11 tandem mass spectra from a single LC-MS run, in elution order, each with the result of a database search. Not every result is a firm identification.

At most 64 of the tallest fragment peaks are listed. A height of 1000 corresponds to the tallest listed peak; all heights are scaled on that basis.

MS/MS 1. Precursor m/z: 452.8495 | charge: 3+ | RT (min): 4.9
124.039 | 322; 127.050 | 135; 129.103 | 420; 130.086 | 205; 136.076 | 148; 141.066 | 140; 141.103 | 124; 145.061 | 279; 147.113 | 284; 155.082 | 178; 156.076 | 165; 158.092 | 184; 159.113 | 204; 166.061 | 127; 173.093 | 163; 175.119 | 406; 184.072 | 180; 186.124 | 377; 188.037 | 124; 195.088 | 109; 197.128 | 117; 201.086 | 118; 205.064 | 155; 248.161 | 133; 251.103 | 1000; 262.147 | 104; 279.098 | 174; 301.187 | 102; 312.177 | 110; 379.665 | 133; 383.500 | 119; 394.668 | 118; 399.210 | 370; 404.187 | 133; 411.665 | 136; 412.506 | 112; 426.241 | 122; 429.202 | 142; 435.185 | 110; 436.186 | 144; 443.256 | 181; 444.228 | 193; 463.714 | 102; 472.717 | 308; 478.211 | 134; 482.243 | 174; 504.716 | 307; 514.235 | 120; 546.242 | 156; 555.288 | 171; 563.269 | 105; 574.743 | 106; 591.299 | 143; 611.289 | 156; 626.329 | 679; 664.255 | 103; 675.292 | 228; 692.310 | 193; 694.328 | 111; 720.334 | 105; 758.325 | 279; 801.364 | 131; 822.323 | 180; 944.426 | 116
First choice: GSGM(ox)SVM(diox)EMSHR
How sure: 45%
Alternative assignments: GSGM(ox)SVMEM(diox)SHR (prob. 35%); another sequence or form (prob. 20%)
The site of the modification is ambiguous.
Peak assignments, assuming the first: 127.050 (b2-18), 145.061 (b2), 158.092 (y1-17), 175.119 (y1), 184.072 (b3-18), 312.177 (y2), 399.210 (y3), 411.665 (y6^2), 504.716 (y8^2), 822.323 (y6)

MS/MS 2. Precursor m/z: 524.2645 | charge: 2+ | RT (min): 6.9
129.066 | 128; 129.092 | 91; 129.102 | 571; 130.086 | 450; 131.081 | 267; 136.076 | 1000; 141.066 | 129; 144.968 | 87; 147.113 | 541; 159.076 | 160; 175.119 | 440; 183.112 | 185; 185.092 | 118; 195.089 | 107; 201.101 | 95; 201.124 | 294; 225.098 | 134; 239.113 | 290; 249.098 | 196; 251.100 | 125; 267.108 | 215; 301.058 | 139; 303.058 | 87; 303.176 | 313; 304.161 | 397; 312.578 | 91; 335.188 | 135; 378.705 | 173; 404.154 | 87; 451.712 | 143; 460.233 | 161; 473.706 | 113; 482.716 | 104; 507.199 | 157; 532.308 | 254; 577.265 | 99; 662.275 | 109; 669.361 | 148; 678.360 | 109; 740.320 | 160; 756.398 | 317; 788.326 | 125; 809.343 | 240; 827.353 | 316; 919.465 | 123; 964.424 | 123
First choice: GAYSHSQGIK
How sure: 99%
Peak assignments: 129.066 (b2), 129.102 (y1-18), 130.086 (y1-17), 136.076 (imm Y), 147.113 (y1), 335.188 (y6^2), 378.705 (y7^2), 460.233 (y8^2), 532.308 (y5), 669.361 (y6), 756.398 (y7), 788.326 (b8), 919.465 (y8)

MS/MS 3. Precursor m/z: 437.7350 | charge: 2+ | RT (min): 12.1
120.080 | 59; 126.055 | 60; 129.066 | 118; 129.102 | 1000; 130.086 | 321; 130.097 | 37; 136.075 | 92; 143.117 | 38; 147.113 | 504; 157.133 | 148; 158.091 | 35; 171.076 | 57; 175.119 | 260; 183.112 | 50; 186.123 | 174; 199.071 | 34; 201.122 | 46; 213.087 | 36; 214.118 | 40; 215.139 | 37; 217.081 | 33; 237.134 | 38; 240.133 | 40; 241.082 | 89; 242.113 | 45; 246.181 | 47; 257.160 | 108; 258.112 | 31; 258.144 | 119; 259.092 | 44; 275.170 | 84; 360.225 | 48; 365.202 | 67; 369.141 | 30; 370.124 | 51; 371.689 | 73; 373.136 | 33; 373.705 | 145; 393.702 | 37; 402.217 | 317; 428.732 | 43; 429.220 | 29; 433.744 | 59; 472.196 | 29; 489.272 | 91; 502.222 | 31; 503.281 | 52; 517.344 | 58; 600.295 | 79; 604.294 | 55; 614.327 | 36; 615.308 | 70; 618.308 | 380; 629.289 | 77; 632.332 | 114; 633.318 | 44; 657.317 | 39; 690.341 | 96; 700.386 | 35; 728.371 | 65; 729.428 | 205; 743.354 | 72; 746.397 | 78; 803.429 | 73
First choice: AGKEENVK
How sure: 99%
Peak assignments: 129.066 (b2), 129.102 (y1-18), 130.086 (y1-17), 147.113 (y1), 240.133 (b3-17), 246.181 (y2), 257.160 (b3), 360.225 (y3), 373.136 (internal EEN), 373.705 (y6^2), 393.702 (y7-17^2), 402.217 (y7^2), 428.732 (prec-18^2), 429.220 (prec-17^2), 489.272 (y4), 600.295 (y5-18), 618.308 (y5), 629.289 (b6), 746.397 (y6), 803.429 (y7)

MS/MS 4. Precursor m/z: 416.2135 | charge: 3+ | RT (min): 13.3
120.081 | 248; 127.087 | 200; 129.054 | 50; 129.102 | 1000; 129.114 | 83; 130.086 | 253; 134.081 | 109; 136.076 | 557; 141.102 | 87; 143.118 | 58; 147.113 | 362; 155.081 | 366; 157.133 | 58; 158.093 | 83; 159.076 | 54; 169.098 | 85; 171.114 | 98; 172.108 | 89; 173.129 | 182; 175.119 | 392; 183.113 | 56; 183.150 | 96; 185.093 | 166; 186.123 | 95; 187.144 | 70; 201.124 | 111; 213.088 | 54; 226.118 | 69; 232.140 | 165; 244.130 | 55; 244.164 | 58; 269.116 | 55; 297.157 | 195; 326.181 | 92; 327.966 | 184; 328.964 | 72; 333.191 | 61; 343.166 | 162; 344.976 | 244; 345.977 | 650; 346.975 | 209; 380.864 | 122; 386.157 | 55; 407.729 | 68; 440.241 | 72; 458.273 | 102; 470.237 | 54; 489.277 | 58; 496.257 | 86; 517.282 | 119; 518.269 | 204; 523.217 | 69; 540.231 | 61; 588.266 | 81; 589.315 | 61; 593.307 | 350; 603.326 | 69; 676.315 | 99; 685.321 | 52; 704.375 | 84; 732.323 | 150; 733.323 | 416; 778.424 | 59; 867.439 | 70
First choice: DPGPTGKPYSAR with an M+1 precursor
How sure: 99%
Peak assignments: 129.114 (imm R), 136.076 (imm Y), 158.093 (y1-17), 175.119 (y1), 185.093 (a2), 213.088 (b2), 297.157 (y5^2), 326.181 (y9^3), 333.191 (y3), 440.241 (y8^2), 496.257 (y4), 517.282 (y10^2), 593.307 (y5), 704.375 (y6-17), 778.424 (y7)

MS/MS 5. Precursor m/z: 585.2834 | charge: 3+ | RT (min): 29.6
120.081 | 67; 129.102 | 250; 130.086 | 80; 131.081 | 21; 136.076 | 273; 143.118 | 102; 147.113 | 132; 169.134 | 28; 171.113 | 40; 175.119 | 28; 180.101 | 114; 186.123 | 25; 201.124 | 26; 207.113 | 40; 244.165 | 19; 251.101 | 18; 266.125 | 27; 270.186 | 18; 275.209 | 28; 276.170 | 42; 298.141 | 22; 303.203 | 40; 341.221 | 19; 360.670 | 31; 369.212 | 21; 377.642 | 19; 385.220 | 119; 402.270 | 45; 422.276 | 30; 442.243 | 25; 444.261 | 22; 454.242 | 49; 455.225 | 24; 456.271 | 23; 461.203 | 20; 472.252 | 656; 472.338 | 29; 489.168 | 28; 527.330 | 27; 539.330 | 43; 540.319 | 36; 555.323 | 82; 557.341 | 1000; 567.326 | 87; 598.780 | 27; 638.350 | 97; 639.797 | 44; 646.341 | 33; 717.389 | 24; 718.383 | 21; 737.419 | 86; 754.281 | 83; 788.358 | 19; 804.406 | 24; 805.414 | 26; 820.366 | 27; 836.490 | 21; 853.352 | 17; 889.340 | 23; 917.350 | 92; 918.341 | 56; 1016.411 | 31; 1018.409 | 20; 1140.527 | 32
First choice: AGHPM(ox)EDYVVSEFKK with an M+1 precursor
How sure: 98%
Peak assignments: 120.081 (imm F), 129.102 (y1-18), 130.086 (y1-17), 136.076 (imm Y), 147.113 (y1), 266.125 (b3), 275.209 (y2), 369.212 (y6^2), 377.642 (b7^2), 422.276 (y3), 489.168 (internal PM(ox)ED), 638.350 (y5), 737.419 (y6), 754.281 (b7), 836.490 (y7), 853.352 (b8-64), 917.350 (b8), 1016.411 (b9)

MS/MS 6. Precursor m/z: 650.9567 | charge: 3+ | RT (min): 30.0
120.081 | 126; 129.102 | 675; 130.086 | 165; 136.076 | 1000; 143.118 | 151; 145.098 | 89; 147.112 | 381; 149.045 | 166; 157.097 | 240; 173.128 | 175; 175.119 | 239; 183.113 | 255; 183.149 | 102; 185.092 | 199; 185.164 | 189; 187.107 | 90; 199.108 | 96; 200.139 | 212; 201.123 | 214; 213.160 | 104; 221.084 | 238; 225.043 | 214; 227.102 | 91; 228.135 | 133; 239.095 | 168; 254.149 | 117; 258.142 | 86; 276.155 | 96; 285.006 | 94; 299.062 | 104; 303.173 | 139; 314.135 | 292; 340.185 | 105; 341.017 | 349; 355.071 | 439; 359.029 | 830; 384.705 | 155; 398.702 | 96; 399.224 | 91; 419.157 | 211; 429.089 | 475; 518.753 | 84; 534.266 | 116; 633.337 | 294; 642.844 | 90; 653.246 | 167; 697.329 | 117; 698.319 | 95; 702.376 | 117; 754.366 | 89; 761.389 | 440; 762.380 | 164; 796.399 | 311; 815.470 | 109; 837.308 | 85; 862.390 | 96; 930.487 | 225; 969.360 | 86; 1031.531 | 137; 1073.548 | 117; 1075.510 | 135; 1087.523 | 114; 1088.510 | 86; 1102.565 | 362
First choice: YPIEHGVVSNW(ox)DDM(ox)EK
How sure: 40%
Alternative assignments: another sequence or form (prob. 60%)
Peak assignments: 129.102 (y1-18), 130.086 (y1-17), 136.076 (imm Y), 147.112 (y1), 258.142 (y2-18), 276.155 (y2), 340.185 (internal PIE), 398.702 (b7^2), 419.157 (y6-18^2), 534.266 (internal PIEHG), 633.337 (internal PIEHGV), 653.246 (y5), 697.329 (b6), 698.319 (b12-18^2), 796.399 (b7), 837.308 (y6-18), 969.360 (y7)

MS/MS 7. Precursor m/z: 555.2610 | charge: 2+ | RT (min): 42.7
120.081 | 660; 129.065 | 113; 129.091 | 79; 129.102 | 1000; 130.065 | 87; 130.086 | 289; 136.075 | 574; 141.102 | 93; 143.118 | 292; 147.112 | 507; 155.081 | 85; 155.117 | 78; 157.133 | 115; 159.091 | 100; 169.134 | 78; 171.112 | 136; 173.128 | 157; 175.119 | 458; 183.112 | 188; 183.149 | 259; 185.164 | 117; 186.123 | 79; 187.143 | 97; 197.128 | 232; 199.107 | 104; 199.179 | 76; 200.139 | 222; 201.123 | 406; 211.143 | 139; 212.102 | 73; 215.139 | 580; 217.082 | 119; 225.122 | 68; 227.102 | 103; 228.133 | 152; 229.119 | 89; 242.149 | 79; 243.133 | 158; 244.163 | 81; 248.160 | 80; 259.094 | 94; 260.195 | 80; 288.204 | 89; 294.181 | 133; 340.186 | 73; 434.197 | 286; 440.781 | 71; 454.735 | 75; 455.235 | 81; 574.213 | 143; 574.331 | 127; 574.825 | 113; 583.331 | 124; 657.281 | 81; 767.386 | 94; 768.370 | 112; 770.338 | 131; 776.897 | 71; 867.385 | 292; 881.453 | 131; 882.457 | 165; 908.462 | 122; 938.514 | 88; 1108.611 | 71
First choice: ELPEW(diox)EFK
How sure: 85%
Alternative assignments: another sequence or form (prob. 15%)
Peak assignments: 120.081 (imm F), 129.102 (y1-18), 130.086 (y1-17), 147.112 (y1), 159.091 (imm W), 215.139 (a2), 225.122 (b2-18), 243.133 (b2), 294.181 (y2), 340.186 (b3), 434.197 (y6^2), 574.213 (internal PEW(diox)E), 770.338 (y5), 867.385 (y6)

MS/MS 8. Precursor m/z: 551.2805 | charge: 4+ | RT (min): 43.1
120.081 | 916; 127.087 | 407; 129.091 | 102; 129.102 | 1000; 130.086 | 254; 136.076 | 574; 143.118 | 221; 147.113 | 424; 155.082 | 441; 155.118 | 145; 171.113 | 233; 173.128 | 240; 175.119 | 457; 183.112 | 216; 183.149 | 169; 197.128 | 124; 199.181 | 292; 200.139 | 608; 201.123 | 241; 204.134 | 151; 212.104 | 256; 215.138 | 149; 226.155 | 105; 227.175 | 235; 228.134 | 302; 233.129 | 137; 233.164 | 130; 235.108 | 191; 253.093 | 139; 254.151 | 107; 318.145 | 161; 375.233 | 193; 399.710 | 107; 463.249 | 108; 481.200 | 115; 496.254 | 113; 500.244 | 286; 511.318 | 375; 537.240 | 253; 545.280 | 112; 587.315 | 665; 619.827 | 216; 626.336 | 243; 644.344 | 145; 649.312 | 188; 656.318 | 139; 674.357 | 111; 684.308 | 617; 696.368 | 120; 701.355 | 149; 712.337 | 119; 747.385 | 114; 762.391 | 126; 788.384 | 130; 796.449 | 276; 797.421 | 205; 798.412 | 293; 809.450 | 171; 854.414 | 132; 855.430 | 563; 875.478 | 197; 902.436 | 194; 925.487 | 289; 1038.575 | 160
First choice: NLGPYVATM(ox)AEIEGLDAHKR with an M+1 precursor
How sure: 99%
Peak assignments: 136.076 (imm Y), 171.113 (y4^3), 175.119 (y1), 200.139 (a2), 228.134 (b2), 318.145 (internal GPY), 463.249 (y8^2), 496.254 (y13^3), 511.318 (y4), 545.280 (b5), 619.827 (y11^2), 626.336 (y5), 644.344 (b6), 696.368 (y19^3), 796.449 (y7), 798.412 (b8-18), 925.487 (y8), 1038.575 (y9)

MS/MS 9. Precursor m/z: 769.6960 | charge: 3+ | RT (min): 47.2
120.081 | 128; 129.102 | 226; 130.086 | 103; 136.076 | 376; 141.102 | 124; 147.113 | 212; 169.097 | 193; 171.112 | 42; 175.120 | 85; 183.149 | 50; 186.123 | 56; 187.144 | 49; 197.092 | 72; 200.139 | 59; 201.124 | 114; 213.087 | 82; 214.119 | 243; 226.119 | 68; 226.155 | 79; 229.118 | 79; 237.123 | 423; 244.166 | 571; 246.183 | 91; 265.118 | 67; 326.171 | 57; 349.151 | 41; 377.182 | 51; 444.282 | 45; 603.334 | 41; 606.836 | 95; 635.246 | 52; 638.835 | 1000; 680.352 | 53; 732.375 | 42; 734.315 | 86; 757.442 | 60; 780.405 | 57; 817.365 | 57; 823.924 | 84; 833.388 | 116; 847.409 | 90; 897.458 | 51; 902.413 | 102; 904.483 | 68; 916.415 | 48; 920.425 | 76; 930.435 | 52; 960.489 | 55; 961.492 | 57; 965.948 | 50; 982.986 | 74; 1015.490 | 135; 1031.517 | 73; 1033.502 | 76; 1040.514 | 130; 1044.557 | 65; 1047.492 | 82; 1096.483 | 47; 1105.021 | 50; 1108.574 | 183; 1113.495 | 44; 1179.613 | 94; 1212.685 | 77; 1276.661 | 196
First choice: no confident match

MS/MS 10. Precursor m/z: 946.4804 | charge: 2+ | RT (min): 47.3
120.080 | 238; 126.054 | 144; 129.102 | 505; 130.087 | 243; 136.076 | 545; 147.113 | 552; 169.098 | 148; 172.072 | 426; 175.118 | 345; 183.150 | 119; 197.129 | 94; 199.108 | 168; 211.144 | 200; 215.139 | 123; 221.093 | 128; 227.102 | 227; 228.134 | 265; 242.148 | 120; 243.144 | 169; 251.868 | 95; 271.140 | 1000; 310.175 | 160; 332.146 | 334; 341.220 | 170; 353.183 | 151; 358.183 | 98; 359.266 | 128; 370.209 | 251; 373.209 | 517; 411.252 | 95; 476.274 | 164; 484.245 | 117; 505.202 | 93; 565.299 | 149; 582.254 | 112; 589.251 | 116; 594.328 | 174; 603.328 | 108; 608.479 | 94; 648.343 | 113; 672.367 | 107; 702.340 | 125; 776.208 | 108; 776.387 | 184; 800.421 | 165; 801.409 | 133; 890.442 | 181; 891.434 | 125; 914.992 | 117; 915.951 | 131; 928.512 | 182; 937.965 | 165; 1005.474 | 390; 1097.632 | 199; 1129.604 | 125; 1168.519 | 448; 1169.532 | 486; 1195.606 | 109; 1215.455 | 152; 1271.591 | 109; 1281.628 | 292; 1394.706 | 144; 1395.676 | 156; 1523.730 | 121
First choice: NGVVQLIYN(deam)NQFQPEK
How sure: 60%
Alternative assignments: NGVVQLIYNN(deam)QFQPEK (prob. 35%)
The site of the modification is ambiguous.
Peak assignments, assuming the first: 120.080 (imm F), 129.102 (y1-18), 130.087 (y1-17), 136.076 (imm Y), 147.113 (y1), 172.072 (b2), 199.108 (internal PE-28), 227.102 (internal PE), 228.134 (internal VQ), 242.148 (internal QL), 243.144 (a3), 271.140 (b3), 341.220 (internal VQL), 353.183 (b4-17), 370.209 (b4), 373.209 (y3), 484.245 (y4-17), 505.202 (internal N(deam)NQF), 594.328 (b6-17), 648.343 (y5), 776.387 (y6), 890.442 (y7), 937.965 (prec-17^2), 1005.474 (y8), 1168.519 (y9), 1169.532 (y9 isotope), 1281.628 (y10), 1394.706 (y11)

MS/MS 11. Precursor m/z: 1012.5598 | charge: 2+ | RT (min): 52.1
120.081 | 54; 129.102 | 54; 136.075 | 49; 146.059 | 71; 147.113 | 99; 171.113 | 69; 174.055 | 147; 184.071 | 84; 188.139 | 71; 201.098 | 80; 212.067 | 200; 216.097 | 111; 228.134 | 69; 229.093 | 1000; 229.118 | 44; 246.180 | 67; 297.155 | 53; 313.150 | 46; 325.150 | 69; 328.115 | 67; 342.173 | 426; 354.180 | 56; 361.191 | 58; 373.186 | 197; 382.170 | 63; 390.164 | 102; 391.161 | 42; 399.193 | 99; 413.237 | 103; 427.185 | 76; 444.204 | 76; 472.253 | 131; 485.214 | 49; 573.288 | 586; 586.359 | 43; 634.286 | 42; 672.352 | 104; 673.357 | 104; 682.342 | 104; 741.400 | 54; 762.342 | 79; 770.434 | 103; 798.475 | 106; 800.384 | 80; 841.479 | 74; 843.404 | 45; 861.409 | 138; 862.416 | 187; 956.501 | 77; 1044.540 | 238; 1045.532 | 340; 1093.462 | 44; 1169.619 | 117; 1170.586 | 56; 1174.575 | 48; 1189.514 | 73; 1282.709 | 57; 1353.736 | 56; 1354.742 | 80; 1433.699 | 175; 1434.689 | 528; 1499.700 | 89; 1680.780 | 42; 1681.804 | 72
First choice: SQIDILAINVDAPSPATAVK with an M+1 precursor
How sure: 90%
Peak assignments: 129.102 (y1-18), 147.113 (y1), 216.097 (b2), 246.180 (y2), 427.185 (b4-17), 444.204 (b4), 586.359 (y6), 741.400 (b7), 770.434 (y8), 841.479 (y9), 956.501 (y10), 1169.619 (y12), 1282.709 (y13), 1353.736 (y14), 1354.742 (y14 isotope)

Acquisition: Taxon: Arabidopsis thaliana. The study examines how Rubisco large subunit (RbcL) in Arabidopsis is processed at its N-terminus by chloroplast aminopeptidases (MetAP1C, AMPP2) and the acetyltransferase GNAT7. It asks how disrupting this pathway affects Rubisco assembly, stimulation and stability. This dataset is a quantitative proteome analysis related to AMPP2. Protein digestion was performed with trypsin. MS/MS on Orbitrap Exploris 480, fragmentation by HCD.